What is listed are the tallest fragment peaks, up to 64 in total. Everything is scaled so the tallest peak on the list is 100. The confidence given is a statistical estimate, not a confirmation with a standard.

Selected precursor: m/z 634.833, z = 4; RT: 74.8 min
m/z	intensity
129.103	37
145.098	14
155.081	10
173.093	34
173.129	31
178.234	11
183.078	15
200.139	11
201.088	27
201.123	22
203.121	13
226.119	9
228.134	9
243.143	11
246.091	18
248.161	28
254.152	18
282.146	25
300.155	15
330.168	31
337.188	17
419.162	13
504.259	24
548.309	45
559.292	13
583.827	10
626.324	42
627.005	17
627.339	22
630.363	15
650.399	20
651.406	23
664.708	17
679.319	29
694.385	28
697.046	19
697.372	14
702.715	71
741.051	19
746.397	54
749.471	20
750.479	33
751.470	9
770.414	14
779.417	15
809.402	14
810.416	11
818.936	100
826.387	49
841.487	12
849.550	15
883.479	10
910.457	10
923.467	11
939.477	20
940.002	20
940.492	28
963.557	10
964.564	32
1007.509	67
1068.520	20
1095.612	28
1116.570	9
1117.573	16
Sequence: EAVMNINKPGSLFKPTN(+0.98)GFLETK
Confidence: confident, 98%
PTMs: deamidation on N17
Molecular formula: C114H182N28O35S
Calculated mass: 2535.3043 Da
Share of listed intensity explained: 53%
Backbone bonds with an ion: 12 of 22
Observed mass: 2535.303 Da
Order not fixed by the main ion series: E1-A2, N7-K8, G10-K14, G18-E21, T22-K23
Assignments:
y1-H2O	129.103
internal PG	155.081
a2	173.093
internal SL-CO	173.129
b2-H2O	183.078
internal NI-CO	200.139
b2	201.088
internal SL	201.123
internal NI	228.134
internal MN	246.091
y2	248.161
b3-H2O	282.146
b3	300.155
y9++	504.259
y17+++	627.005
y17+++ isotope	627.339
internal PGSLFK	630.363
y18+++	664.708
y6	694.385
y19+++	702.715
y20+++	746.397
y14++	770.414
y21+++	779.417
y7	809.402
y15-NH3++	810.416
y15++	818.936
y8	910.457
y17++	940.002
y9	1007.509

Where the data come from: Digestion protease: trypsin. Measured on Orbitrap Fusion Lumos (HCD).